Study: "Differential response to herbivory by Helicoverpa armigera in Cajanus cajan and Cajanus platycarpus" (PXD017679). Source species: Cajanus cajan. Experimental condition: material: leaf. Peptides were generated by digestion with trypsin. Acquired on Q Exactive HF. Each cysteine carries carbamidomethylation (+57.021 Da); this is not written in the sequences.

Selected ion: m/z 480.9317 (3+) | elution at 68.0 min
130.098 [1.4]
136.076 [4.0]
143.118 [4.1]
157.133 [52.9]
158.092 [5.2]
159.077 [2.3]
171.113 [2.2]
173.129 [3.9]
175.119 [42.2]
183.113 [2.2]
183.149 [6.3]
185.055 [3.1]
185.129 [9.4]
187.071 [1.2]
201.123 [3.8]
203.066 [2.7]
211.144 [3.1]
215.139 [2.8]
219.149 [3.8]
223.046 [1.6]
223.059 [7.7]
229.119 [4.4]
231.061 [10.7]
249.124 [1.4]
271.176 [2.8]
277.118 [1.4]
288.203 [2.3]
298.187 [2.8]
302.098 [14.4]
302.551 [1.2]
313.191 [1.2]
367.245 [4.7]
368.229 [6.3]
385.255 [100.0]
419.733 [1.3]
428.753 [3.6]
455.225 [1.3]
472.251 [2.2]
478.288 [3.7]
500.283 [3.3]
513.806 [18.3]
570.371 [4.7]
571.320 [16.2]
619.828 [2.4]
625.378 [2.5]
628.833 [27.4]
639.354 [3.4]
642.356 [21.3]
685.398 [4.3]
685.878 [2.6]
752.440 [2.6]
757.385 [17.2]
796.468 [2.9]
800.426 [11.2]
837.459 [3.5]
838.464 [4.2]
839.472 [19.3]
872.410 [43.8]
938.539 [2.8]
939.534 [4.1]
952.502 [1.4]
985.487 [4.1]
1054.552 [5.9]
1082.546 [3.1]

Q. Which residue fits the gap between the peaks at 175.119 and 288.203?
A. The difference is 113.084, which corresponds to leucine or isoleucine (L/I), residue mass 113.084.

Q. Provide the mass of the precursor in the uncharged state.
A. Neutral mass: 1439.773 Da; formula: (m/z − 1.00728) × 3.

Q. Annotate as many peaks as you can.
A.
m/z 143.118: int. AV-CO
m/z 157.133: a2
m/z 158.092: y1-NH3
m/z 159.077: int. DA-CO
m/z 171.113: int. AV
m/z 173.129: int. SL-CO
m/z 175.119: y1
m/z 183.113: int. SL-H2O
m/z 183.149: int. PL-CO
m/z 185.129: b2
m/z 187.071: int. DA
m/z 201.123: int. SL
m/z 203.066: int. DD-CO
m/z 211.144: int. PL
m/z 229.119: int. LD
m/z 231.061: int. DD
m/z 271.176: y2-NH3
m/z 288.203: y2
m/z 302.098: int. DDA
m/z 367.245: y3-H2O
m/z 368.229: y3-NH3
m/z 385.255: y3
m/z 428.753: y7++
m/z 472.251: int. SLRD
m/z 478.288: y8++
m/z 500.283: y4
m/z 513.806: y9++
m/z 571.320: y10++
m/z 619.828: y11-H2O++
m/z 628.833: y11++
m/z 639.354: y5-NH3
m/z 752.440: y6-NH3
m/z 839.472: y7-NH3
m/z 938.539: y8-NH3

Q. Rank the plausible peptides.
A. ALDDAVSLRDPLR
Estimated probability: 0.99